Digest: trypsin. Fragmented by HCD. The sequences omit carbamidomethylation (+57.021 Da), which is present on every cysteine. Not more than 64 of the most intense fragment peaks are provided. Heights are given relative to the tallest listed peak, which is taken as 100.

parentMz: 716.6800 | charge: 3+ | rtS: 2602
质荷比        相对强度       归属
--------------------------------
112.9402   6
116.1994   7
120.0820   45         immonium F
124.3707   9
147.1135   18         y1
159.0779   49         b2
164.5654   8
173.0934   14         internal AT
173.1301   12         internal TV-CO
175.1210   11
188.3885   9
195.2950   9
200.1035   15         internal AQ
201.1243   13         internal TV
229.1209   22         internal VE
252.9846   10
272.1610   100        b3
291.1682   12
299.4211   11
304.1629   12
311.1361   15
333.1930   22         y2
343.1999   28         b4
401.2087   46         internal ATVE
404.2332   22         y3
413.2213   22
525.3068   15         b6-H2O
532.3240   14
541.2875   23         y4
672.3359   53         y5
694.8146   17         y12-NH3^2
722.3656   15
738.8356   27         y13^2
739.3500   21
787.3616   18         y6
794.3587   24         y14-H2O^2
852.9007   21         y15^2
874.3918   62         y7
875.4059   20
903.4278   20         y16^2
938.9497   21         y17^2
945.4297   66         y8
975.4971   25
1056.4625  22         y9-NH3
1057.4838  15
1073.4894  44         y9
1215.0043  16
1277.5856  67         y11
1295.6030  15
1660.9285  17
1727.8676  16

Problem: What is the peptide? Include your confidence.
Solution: TGLATVEAQGFQASDMHAWK
Match confidence: firm

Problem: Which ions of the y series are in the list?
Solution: y1, y2, y3, y4, y5, y6, y7, y8, y9, y11, y13, y15, y16 and y17.